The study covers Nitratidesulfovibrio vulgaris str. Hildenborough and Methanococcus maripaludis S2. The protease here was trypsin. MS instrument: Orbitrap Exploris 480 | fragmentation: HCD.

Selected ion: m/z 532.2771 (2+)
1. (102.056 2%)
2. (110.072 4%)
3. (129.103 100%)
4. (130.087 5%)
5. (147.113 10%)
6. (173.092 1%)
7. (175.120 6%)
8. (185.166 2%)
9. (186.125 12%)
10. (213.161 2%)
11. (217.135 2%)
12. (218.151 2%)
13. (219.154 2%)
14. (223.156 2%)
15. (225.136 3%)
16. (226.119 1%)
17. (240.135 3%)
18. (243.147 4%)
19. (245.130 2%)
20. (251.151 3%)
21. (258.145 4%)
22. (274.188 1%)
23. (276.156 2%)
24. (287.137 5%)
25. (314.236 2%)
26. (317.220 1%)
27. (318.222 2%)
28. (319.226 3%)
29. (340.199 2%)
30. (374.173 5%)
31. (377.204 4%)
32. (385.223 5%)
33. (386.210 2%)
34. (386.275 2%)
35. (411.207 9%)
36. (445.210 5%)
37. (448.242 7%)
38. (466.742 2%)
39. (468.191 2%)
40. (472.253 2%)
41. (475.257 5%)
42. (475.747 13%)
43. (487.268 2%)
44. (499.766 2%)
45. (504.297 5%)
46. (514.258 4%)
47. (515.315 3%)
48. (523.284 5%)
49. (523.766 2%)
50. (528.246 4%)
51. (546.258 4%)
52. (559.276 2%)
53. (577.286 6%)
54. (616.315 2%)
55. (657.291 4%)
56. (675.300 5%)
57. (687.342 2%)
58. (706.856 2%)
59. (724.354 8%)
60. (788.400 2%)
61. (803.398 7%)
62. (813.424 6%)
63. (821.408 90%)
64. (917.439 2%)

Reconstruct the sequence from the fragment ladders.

The precursor ion at m/z 532.2771 carries charge 2+, so its neutral mass is 1062.540 Da.

Here is the y series, read from the C-terminus and starting from water plus a proton (19.018):
y1 147.113: +128.095 = K
y2 276.156: +129.043 = E
y3 377.204: +101.048 = T
y4 448.242: +71.038 = A
y5 577.286: +129.044 = E
y6 724.354: +147.068 = F
y7 821.408: +97.054 = P
Subtract the last y ion from the whole peptide (MH+): 242.14 = tentatively E + L/I, or K + N, order unknown

b-ion series, N-terminus onward, starting at 1.007 (a proton):
b? 243.147: +242.140 = tentatively E + L/I, or K + N, order unknown
b? 340.199: +97.052 = P
b? 487.268: +147.069 = F
b? 616.315: +129.047 = E
b? 687.342: +71.027 = A
b? 788.400: +101.058 = T
b? 917.439: +129.039 = E
Between the last b ion and the whole peptide (MH+ - H2O): 128.10 = K

Putting the steps together: [gap 242.140]PFEATEK. This is not a full sequence.

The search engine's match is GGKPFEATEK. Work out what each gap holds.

- GGK: calculated 242.138, observed 242.140
Calculated mass 1062.535 Da; observed 1062.540 Da.

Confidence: 99%
Interpreted peaks: 102.056 is Imm-E | 129.103 is y1-H2O | 130.087 is y1-NH3 | 147.113 is y1 | 173.092 is int(AT) | 186.125 is int(GK) | 217.135 is int(PF-CO) | 225.136 is b3-H2O | 226.119 is b3-NH3 | 243.147 is b3 | 245.130 is int(PF) | 258.145 is y2-H2O | 276.156 is y2 | 340.199 is b4 | 374.173 is int(PFE) | 377.204 is y3 | 411.207 is y7++ | 445.210 is int(PFEA) | 448.242 is y4 | 466.742 is y8-NH3++ | 475.257 is y8++ | 487.268 is b5 | 523.766 is precursor-NH3++ | 546.258 is int(PFEAT) | 559.276 is y5-H2O | 577.286 is y5 | 616.315 is b6 | 675.300 is int(PFEATE) | 687.342 is b7 | 724.354 is y6 | 788.400 is b8 | 803.398 is y7-H2O | 821.408 is y7 | 917.439 is b9